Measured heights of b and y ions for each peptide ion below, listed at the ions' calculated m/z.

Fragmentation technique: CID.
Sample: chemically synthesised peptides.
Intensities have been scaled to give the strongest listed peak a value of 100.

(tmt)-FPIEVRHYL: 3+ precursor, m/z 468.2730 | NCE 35
295.165 = 10% <y(2)>, 344.200 = 24% <y(5)^2>, 377.239 = 11% <b(1)>, 408.722 = 2% <y(6)^2>, 432.224 = 3% <y(3)>
474.291 = 1% <b(2)>, 486.297 = 11% <b(6)^2>, 513.790 = 1% <y(8)^2>, 554.827 = 100% <b(7)^2>, 587.375 = 6% <b(3)>
588.325 = 5% <y(4)>, 636.359 = 30% <b(8)^2>, 687.394 = 5% <y(5)>, 716.418 = 18% <b(4)>, 816.436 = 5% <y(6)>
929.520 = 1% <y(7)>

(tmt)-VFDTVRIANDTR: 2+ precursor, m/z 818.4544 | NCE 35
276.167 = 43% <y(2)>, 476.307 = 4% <b(2)>, 505.237 = 1% <y(4)>, 523.291 = 3% <y(9)^2>, 591.334 = 21% <b(3)>
654.339 = 1% <y(11)^2>, 680.875 = 6% <b(10)^2>, 689.358 = 3% <y(6)>, 731.399 = 4% <b(11)^2>, 791.450 = 1% <b(5)>
947.551 = 1% <b(6)>, 1045.575 = 12% <y(9)>, 1131.672 = 3% <b(8)>, 1160.602 = 6% <y(10)>, 1245.715 = 1% <b(9)>
1360.742 = 100% <b(10)>, 1461.790 = 3% <b(11)>

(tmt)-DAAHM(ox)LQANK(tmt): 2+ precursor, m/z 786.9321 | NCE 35
345.197 = 90% <b(1)>, 376.276 = 50% <y(1)>, 386.186 = 2% <b(5)^2>, 401.753 = 5% <y(5)^2>, 416.234 = 65% <b(2)>
442.729 = 12% <b(6)^2>, 475.271 = 10% <y(6)^2>, 487.271 = 100% <b(3)>, 490.319 = 58% <y(2)>, 542.276 = 2% <b(8)^2>
543.800 = 27% <y(7)^2>, 561.356 = 92% <y(3)>, 579.319 = 10% <y(8)^2>, 599.298 = 10% <b(9)^2>, 614.837 = 45% <y(9)^2>
624.330 = 60% <b(4)>, 689.414 = 80% <y(4)>, 771.366 = 52% <b(5)>, 802.498 = 85% <y(5)>, 884.450 = 40% <b(6)>
949.534 = 67% <y(6)>, 1012.508 = 43% <b(7)>, 1083.545 = 27% <b(8)>, 1086.593 = 48% <y(7)>, 1157.630 = 20% <y(8)>
1197.588 = 25% <b(9)>, 1228.667 = 67% <y(9)>

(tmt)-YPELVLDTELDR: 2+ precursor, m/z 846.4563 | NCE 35
290.146 = 1% <y(2)>, 393.234 = 43% <b(1)>, 403.230 = 10% <y(3)>, 490.286 = 4% <b(2)>, 532.273 = 2% <y(4)>
619.329 = 17% <b(3)>, 633.320 = 88% <y(5)>, 650.343 = 3% <y(11)^2>, 732.413 = 18% <b(4)>, 748.347 = 7% <y(6)>
831.481 = 19% <b(5)>, 861.431 = 9% <y(7)>, 944.565 = 13% <b(6)>, 960.500 = 9% <y(8)>, 1059.592 = 74% <b(7)>
1073.584 = 17% <y(9)>, 1160.640 = 2% <b(8)>, 1202.626 = 14% <y(10)>, 1289.683 = 10% <b(9)>, 1299.679 = 100% <y(11)>
1402.767 = 2% <b(10)>, 1517.794 = 22% <b(11)>

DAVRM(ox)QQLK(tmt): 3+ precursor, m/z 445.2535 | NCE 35
187.071 = 19% <b(2)>, 245.184 = 3% <y(2)^2>, 286.140 = 11% <b(3)>, 295.142 = 2% <b(5)^2>, 309.213 = 6% <y(3)^2>
359.171 = 15% <b(6)^2>, 373.242 = 6% <y(4)^2>, 376.276 = 95% <y(1)>, 423.200 = 73% <b(7)^2>, 479.742 = 43% <b(8)^2>
489.360 = 71% <y(2)>, 524.810 = 100% <y(6)^2>, 574.345 = 79% <y(7)^2>, 589.276 = 7% <b(5)>, 617.418 = 8% <y(3)>
717.335 = 5% <b(6)>, 845.393 = 5% <b(7)>

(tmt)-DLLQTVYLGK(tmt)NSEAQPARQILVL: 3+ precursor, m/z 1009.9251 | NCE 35
345.197 = 15% <b(1)>, 458.281 = 8% <b(2)>, 571.365 = 12% <b(3)>, 699.424 = 12% <b(4)>, 741.498 = 5% <y(6)>
795.487 = 17% <b(10)^2>, 800.472 = 12% <b(5)>, 812.535 = 3% <y(7)>, 852.508 = 10% <b(11)^2>, 896.024 = 100% <b(12)^2>
898.533 = 5% <y(14)^2>, 899.540 = 17% <b(6)>, 909.588 = 30% <y(8)>, 927.044 = 22% <y(15)^2>, 960.546 = 38% <b(13)^2>
983.586 = 8% <y(16)^2>, 996.064 = 3% <b(14)^2>, 1037.647 = 7% <y(9)>, 1060.094 = 28% <b(15)^2>, 1062.603 = 12% <b(7)>
1065.118 = 12% <y(17)^2>, 1108.684 = 20% <y(10)>, 1114.652 = 8% <y(18)^2>, 1144.139 = 8% <b(17)^2>, 1165.176 = 17% <y(19)^2>
1175.687 = 8% <b(8)>, 1222.189 = 5% <b(18)^2>, 1229.205 = 17% <y(20)^2>, 1232.709 = 3% <b(9)>, 1237.726 = 5% <y(11)>
1286.218 = 17% <b(19)^2>, 1324.758 = 7% <y(12)>, 1342.760 = 22% <b(20)^2>, 1399.302 = 3% <b(21)^2>, 1438.801 = 7% <y(13)>
1853.081 = 2% <y(15)>